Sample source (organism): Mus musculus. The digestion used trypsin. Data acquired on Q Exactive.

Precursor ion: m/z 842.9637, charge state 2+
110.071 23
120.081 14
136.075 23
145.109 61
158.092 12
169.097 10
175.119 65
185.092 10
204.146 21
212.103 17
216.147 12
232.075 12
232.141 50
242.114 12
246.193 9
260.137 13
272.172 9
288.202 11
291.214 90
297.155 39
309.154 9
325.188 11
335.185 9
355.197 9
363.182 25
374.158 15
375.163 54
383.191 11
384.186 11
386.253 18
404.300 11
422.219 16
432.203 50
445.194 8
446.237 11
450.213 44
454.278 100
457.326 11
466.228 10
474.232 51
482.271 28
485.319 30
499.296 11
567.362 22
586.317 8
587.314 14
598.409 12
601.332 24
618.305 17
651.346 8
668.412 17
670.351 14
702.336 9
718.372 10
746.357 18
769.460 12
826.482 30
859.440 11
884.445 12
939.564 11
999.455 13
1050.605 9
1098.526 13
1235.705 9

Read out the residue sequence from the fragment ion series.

Precursor m/z 842.9637, charge 2+, neutral mass 1683.913 Da.

The y ions, taken from the C-terminus, build up from water plus a proton (19.018):
y1 291.214: +272.196 = K(+144.10)
y2 454.278: +163.064 = Y
y3 567.362: +113.084 = L/I
y4 668.412: +101.050 = T
y5 769.460: +101.048 = T
y6 826.482: +57.022 = G
y7 939.564: +113.082 = L/I
y? 1235.705: +296.141 = an open gap
Step from the final y ion to the whole peptide (MH+): 449.22 = an open gap

Start at 1.007 (a proton) and follow the b series from the N-terminus:
b1 232.141: +231.134 = S with the terminal +144.10
b2 363.182: +131.041 = M
b3 450.213: +87.031 = S
b5 618.305: +168.092 = perhaps A + P (order unknown)
b6 746.357: +128.052 = Q
b7 859.440: +113.083 = L/I

These steps get as far as [iTRAQ4plex]-SMS(168.092 Da)QLGTTLYK[iTRAQ4plex], leaving the gaps open. I and L are not distinguished.

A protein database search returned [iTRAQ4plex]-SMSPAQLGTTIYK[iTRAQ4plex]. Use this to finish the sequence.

168.092 = PA (calculated 168.090)
Whole peptide: calculated 1683.911 Da, measured 1683.913.

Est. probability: 99%
Annotation: 291.214 [y1], 454.278 [y2], 567.362 [y3], 668.412 [y4], 769.460 [y5], 826.482 [y6], 939.564 [y7], 1235.705 [y10], 232.141 [b1], 363.182 [b2], 450.213 [b3], 618.305 [b5], 746.357 [b6], 859.440 [b7], 1050.605 [y8-NH3], 432.203 [b3-H2O], 204.146 [a1], 335.185 [a2], 422.219 [a3], 718.372 [a6], 169.097 [internal-PA], 185.092 [internal-SP], 297.155 [internal-PAQ], 384.186 [internal-SPAQ], 136.075 [Y immonium], 145.109 [whole tag]